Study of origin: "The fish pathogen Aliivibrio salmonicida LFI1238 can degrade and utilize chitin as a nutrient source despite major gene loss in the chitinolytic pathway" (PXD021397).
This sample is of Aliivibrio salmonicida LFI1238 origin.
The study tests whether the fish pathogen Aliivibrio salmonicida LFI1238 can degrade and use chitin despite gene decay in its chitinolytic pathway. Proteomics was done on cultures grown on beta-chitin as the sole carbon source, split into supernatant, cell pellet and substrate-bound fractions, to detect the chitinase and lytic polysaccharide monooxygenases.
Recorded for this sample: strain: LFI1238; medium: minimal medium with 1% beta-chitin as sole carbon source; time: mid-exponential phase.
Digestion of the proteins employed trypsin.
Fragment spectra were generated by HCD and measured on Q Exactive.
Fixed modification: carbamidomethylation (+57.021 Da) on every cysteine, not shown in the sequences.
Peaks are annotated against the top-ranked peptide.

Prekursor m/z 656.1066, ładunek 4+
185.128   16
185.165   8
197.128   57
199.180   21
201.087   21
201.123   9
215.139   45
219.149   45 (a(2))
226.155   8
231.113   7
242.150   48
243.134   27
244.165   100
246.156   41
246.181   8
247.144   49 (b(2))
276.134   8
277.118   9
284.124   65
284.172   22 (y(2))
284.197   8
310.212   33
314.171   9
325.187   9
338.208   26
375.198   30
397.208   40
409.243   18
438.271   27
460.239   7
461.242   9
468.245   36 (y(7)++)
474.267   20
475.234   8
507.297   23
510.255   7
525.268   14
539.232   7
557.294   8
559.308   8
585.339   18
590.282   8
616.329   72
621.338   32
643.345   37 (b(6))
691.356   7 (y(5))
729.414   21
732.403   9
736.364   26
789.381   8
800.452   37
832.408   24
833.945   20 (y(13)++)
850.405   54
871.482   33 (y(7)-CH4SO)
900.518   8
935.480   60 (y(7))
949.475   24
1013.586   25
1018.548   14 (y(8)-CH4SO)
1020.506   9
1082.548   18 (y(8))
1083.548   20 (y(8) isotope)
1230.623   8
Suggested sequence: FVLPGELAGAPVLQFFPFM(+15.99)FLHK (confidence 90%)
Formula: C131H189N27O28S; Calculated monoisotopic mass: 2620.3916 Da; Intensity explained: 23%; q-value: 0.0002; Protein match: ATPase (VSAL_II0484, B6ERA7); Taxon: Aliivibrio salmonicida; Order not fixed by the main ion series: F1-V2, L3-E6, L7-A10, P11-F15, P17-F18, M19-L21, H22-K23
Looks chimeric with: GLENLLADELVALGVTDPK (3+), giving y(2) (244.17), y(4) (460.24), y(5) (559.31), y(6) (616.33), y(7) (729.41), y(8) (800.45)